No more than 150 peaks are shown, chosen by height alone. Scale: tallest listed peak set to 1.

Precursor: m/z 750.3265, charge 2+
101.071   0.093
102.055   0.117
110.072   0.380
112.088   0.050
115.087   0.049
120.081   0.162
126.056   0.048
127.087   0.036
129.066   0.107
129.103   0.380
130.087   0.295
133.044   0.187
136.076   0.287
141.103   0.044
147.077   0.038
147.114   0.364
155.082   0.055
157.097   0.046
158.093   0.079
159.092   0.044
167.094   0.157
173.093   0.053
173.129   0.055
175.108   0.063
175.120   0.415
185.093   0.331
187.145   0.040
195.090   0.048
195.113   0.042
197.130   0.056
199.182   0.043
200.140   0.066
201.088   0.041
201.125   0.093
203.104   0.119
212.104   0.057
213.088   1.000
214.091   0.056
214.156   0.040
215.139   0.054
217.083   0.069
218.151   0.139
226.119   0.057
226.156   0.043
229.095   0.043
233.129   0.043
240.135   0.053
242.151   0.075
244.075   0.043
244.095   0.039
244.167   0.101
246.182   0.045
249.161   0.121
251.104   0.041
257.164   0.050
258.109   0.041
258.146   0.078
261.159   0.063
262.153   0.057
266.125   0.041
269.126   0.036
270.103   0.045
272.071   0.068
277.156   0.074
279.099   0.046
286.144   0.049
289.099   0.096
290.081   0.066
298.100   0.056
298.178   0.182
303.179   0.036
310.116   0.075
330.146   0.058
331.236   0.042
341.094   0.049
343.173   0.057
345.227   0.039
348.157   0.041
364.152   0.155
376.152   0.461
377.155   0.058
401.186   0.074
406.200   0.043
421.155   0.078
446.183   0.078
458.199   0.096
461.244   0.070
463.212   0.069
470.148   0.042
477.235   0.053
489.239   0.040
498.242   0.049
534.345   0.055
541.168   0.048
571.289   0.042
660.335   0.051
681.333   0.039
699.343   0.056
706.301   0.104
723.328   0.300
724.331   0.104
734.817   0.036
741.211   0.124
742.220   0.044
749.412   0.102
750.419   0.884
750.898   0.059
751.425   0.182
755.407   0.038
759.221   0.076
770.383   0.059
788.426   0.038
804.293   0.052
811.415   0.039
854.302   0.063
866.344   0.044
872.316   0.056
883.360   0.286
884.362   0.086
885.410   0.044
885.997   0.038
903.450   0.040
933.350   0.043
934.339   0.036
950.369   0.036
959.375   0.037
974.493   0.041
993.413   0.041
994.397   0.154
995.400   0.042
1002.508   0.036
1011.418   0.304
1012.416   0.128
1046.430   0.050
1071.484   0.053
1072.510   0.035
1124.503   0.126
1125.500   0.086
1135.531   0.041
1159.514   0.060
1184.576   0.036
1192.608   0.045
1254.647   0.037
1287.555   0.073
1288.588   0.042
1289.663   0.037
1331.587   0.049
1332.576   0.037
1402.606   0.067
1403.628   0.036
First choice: PDYIQC[Carbamidomethyl]PYC[Carbamidomethyl]QR
Assignment confidence: 99%
Mods: carbamidomethylation on C6 and carbamidomethylation on C9 | Mass error: +3.4 ppm | Backbone bonds with an ion: 9 of 10 | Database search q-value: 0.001 | Protein: Zinc finger C2HC domain-containing protein 1A (ZC2HC1A, Q96GY0) | Protein positions: 117-127 | Residues the ladder does not order: P7-Y8
Identified fragments:
mz,ion
101.071,Imm-Q
112.088,Imm-R-NH3
133.044,Imm-C(cam)
136.076,Imm-Y
158.093,y1-NH3
175.120,y1
185.093,a2
213.088,b2
214.091,b2 isotope
303.179,y2
348.157,a3
376.152,b3
377.155,b3 isotope
421.155,int(C[Carbamidomethyl]PY)
446.183,y3-NH3
461.244,a4
463.212,y3
489.239,b4
706.301,y5-NH3
723.328,y5
724.331,y5 isotope
883.360,y6
884.362,y6 isotope
994.397,y7-NH3
995.400,y7-NH3 isotope
1011.418,y7
1012.416,y7 isotope
1124.503,y8
1125.500,y8 isotope
1402.606,y10

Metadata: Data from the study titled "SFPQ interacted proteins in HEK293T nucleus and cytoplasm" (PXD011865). The origin of the sample is Homo sapiens. Sample conditions: strain: HEK293T; material: cytoplasmic fraction; extract: anti-SFPQ immunoprecipitation. Proteins were subjected to digestion with trypsin. Acquisition details: instrument LTQ Orbitrap Elite, fragmentation HCD.